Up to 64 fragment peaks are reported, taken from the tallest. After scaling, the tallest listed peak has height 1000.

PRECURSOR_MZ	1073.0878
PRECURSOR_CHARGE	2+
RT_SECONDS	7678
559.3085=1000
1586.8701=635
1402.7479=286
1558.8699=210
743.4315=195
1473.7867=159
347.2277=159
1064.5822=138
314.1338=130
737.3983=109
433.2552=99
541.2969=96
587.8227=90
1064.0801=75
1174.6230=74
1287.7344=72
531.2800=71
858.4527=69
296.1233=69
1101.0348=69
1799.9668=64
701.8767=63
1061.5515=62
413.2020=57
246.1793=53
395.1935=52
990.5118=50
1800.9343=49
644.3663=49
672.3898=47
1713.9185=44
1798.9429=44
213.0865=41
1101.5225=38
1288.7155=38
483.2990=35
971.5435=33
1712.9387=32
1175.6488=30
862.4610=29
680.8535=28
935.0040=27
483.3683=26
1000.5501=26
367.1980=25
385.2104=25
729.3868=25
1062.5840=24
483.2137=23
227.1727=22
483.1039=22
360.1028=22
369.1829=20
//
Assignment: LYRPFNAQALIDAIPDTVK 99%
Mods: none; Theoretical neutral mass: 2144.1630 Da; Precursor error: -0.9 ppm; Matched intensity: 86%; Species: Enterocloster hominis; Neutral mass: 2144.161 Da; Residues the ladder does not order: L1-Y2, P4-A7, P15-D16, V18-K19
Peak assignments: y2 at 246.1793 | y3 at 347.2277 | y5 at 559.3085 | y6 at 672.3898 | y7 at 743.4315 | y8 at 858.4527 | y9 at 971.5435 | y16 at 1712.9387 | y17²⁺ at 935.0040 | b3 at 433.2552 | b7 at 862.4610 | b8 at 990.5118 | b9 at 1061.5515 | b9²⁺ at 531.2800 | b10 at 1174.6230 | b10²⁺ at 587.8227 | b11 at 1287.7344 | b11²⁺ at 644.3663 | b12 at 1402.7479 | b12²⁺ at 701.8767 | b13 at 1473.7867 | b13²⁺ at 737.3983 | b14 at 1586.8701 | b16 at 1798.9429 | y5-H2O at 541.2969 | a14 at 1558.8699 | p-H2O²⁺ at 1064.0801 | p-NH3²⁺ at 1064.5822 | internal-PD at 213.0865 | internal-PDT-H2O at 296.1233 | internal-PDT at 314.1338 | internal-PDTV at 413.2020

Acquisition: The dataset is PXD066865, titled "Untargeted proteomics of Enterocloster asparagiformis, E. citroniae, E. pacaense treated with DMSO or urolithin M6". The protease here was trypsin. Instrument | Orbitrap Fusion.